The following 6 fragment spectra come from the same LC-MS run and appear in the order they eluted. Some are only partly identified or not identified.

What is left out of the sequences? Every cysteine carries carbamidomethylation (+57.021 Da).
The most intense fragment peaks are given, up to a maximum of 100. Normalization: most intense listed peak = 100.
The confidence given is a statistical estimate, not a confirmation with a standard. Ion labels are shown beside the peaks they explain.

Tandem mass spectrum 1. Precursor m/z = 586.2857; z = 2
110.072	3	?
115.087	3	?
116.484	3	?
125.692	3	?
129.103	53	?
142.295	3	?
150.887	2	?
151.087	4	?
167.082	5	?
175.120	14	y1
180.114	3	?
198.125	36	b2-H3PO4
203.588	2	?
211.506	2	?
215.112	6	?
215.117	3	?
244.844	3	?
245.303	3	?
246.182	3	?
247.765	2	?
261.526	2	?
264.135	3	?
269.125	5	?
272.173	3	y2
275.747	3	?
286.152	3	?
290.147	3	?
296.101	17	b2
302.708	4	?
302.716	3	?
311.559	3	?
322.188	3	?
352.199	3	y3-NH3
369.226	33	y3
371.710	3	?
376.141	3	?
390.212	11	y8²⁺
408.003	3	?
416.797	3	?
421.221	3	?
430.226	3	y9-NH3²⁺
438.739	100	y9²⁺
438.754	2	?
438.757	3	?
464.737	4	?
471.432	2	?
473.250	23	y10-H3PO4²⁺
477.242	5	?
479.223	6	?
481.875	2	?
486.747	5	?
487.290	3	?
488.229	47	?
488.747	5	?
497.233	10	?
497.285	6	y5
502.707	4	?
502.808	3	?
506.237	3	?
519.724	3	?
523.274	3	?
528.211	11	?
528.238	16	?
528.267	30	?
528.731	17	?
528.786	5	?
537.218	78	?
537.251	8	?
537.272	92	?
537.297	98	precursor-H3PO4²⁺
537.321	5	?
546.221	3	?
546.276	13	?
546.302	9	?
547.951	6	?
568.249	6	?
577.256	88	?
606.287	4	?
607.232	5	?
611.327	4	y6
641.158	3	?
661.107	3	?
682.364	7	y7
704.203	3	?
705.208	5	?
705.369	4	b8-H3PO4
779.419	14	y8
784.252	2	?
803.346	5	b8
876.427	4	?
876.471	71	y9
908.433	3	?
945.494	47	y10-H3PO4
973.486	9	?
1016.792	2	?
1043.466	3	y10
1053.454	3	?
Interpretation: KS[+79.9663]PPANGAPPR (0.99)
Modifications: phosphorylation on S2
Source protein: Proline-rich transmembrane protein 2 (PRRT2, Q7Z6L0)
Residues whose order the peaks leave open: G7-A8

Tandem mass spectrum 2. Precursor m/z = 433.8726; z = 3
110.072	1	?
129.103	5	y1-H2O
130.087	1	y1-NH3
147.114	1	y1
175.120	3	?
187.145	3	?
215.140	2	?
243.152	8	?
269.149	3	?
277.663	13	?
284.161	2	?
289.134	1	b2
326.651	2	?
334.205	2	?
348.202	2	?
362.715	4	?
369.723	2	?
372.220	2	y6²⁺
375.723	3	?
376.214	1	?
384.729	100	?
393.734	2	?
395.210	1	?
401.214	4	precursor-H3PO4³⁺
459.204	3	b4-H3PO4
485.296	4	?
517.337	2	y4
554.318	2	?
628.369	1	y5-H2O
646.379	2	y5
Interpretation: KCST[+79.9663]PEEIKK (0.50) / KCS[+79.9663]TPEEIKK (0.40)
Source protein: Destrin (DSTN, P60981)

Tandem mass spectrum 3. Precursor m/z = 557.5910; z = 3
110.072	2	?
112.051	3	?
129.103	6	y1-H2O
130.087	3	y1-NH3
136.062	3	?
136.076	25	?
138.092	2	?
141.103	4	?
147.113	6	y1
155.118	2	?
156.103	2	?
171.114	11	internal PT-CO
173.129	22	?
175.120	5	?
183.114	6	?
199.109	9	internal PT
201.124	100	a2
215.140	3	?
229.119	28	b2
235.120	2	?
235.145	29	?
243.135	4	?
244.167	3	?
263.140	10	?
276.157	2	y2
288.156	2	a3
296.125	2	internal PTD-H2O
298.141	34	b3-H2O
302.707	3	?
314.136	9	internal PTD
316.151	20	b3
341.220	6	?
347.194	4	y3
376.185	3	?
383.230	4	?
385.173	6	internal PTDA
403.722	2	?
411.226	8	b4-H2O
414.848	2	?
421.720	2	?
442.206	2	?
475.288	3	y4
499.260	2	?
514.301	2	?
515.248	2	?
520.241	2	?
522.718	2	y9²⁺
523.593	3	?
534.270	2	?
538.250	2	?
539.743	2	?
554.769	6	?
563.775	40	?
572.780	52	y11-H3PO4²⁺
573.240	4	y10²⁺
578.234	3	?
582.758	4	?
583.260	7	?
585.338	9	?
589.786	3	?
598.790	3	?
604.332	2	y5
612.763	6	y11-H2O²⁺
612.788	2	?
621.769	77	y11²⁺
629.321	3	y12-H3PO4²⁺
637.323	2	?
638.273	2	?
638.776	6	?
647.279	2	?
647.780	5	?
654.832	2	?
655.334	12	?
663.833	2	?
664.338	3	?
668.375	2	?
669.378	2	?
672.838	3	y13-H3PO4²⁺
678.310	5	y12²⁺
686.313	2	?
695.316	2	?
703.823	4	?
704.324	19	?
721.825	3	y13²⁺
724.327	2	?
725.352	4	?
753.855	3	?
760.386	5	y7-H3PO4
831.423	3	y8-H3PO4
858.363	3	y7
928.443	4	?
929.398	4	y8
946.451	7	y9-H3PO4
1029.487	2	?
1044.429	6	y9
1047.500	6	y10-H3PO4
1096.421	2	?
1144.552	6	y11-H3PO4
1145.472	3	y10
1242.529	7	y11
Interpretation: DLSIPTDASS[+79.9663]EKAEK (0.50) / DLSIPTDAS[+79.9663]SEKAEK (0.45)
Source protein: Microtubule-associated protein 2 (MAP2, P11137)

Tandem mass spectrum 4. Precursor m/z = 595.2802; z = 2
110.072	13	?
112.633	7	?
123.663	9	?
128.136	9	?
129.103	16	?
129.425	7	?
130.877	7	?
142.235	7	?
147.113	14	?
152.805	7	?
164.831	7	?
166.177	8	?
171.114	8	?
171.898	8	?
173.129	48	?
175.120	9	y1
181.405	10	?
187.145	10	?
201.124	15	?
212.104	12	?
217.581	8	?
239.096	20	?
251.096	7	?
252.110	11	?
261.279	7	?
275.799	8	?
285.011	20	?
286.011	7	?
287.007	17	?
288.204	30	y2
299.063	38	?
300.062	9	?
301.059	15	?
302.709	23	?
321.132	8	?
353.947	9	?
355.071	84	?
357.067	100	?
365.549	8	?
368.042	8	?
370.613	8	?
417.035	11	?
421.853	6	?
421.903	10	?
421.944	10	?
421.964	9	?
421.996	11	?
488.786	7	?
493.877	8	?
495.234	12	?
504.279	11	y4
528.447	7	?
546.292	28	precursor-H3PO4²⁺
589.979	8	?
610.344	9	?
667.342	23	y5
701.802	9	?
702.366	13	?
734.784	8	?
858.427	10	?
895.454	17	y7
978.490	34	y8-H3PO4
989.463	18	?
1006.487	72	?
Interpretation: IT[+79.9663]DLYTDLR (0.90)
Modifications: phosphorylation on T2
Source protein: Spectrin beta chain, non-erythrocytic 1 (SPTBN1, Q01082)
Residues whose order the peaks leave open: I1-T2, D3-L4, T6-D7

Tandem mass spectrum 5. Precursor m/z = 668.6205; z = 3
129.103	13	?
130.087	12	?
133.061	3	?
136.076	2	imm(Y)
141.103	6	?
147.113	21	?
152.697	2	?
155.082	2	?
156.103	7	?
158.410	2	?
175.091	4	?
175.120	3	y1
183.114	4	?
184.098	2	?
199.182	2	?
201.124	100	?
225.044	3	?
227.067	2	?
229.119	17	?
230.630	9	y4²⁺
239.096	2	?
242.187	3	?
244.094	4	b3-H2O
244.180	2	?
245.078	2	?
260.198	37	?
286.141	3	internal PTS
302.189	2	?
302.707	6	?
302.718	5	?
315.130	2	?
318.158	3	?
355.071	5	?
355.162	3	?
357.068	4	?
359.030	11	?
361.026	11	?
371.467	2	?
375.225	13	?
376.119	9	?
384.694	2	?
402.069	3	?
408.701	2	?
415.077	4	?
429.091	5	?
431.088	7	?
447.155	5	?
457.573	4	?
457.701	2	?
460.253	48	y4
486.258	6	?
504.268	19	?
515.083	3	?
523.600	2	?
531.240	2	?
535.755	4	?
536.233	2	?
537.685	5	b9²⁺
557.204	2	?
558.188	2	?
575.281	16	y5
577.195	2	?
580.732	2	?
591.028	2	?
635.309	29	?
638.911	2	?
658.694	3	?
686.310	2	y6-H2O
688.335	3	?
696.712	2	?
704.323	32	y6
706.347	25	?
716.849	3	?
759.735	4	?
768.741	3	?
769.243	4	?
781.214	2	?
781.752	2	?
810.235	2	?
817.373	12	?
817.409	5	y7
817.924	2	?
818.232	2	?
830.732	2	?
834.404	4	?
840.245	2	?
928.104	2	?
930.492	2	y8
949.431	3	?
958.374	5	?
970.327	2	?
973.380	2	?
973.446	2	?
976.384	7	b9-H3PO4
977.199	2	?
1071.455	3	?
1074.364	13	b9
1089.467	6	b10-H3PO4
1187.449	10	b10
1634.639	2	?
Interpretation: SSSYHVS[+79.9663]MDLLEDPTSR (0.70) / S[+79.9663]SSYHVSMDLLEDPTSR (0.10) / SSS[+79.9663]YHVSMDLLEDPTSR (0.05)
Source protein: Sodium channel protein type 2 subunit alpha (SCN2A, Q99250)

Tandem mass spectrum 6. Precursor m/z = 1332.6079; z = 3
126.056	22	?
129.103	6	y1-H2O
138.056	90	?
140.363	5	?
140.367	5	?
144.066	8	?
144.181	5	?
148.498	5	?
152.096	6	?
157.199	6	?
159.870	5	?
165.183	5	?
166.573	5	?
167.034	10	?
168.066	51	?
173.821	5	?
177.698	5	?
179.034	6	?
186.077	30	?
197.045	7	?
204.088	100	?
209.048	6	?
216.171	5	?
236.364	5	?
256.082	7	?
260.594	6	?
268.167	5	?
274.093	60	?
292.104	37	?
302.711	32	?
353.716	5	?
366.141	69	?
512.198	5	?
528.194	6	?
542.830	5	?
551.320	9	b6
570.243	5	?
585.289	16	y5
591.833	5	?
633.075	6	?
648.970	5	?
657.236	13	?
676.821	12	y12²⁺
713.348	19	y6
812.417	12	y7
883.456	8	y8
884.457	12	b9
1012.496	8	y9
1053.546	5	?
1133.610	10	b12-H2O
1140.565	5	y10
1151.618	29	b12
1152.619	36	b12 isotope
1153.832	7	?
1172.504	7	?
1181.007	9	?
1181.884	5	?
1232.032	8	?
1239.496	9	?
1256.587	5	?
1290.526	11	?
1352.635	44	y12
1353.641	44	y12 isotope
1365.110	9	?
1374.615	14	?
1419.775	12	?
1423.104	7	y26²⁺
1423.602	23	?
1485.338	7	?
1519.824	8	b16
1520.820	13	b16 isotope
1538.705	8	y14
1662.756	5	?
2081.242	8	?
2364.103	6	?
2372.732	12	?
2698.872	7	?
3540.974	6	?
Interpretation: GPSPLVTMTPAVPAVTPVDEES[+79.9663]SDGEPDQEAVQSSTYK (0.45) / GPSPLVTMTPAVPAVTPVDEESS[+79.9663]DGEPDQEAVQSSTYK (0.35) / GPSPLVTMTPAVPAVT[+79.9663]PVDEESSDGEPDQEAVQSSTYK (0.10)
Source protein: Serine/threonine-protein kinase SIK3 (SIK3, Q9Y2K2)

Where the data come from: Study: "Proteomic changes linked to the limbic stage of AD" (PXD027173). Sample origin: Homo sapiens. Protease for the digest: trypsin. Setup: Q Exactive HF, HCD.